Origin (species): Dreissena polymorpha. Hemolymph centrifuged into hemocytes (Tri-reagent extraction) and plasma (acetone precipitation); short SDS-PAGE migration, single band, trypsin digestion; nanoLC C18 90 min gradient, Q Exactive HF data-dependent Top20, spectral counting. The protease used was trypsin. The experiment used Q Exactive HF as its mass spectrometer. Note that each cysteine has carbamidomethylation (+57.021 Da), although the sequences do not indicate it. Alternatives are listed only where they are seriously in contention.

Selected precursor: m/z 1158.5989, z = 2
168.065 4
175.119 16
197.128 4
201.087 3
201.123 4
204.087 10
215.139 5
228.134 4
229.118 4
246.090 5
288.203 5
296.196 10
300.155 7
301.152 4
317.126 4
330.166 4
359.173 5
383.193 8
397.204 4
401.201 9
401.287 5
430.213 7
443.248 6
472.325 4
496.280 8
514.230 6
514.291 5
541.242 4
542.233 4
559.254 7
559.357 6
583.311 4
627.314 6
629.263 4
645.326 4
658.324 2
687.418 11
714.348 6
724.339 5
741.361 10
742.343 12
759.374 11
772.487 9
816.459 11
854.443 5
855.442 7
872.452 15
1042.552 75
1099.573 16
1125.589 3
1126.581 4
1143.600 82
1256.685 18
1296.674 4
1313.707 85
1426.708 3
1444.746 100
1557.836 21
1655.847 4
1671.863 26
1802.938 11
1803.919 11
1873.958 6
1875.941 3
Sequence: LTVEAMNIMGITPEEQSALLR
Probability correct: 0.99
Lower-ranked matches: -
Theoretical neutral mass: 2315.1865 Da
Source protein: Myosin motor domain-containing protein (DPMN_026642, A0A9D4RDQ0)
Organism: Dreissena polymorpha
Peak labels: 175.119 is y1 | 288.203 is y2 | 401.287 is y3 | 472.325 is y4 | 559.357 is y5 | 687.418 is y6 | 816.459 is y7 | 1042.552 is y9 | 1143.600 is y10 | 1256.685 is y11 | 1313.707 is y12 | 1444.746 is y13 | 1557.836 is y14 | 1671.863 is y15 | 1873.958 is y17 | 215.139 is b2 | 443.248 is b4 | 514.291 is b5 | 645.326 is b6 | 759.374 is b7 | 872.452 is b8 | 1125.589 is y10-18 | 1126.581 is y10-17 | 1296.674 is y12-17 | 197.128 is b2-18 | 296.196 is b3-18 | 496.280 is b5-18 | 627.314 is b6-18 | 741.361 is b7-18 | 742.343 is b7-17 | 854.443 is b8-18 | 201.087 is internal EA | 201.123 is internal TV | 228.134 is internal NI | 229.118 is internal VE | 246.090 is internal MN | 300.155 is internal VEA | 317.126 is internal AMN | 330.166 is internal TVE | 359.173 is internal MNI | 401.201 is internal TVEA | 430.213 is internal AMNI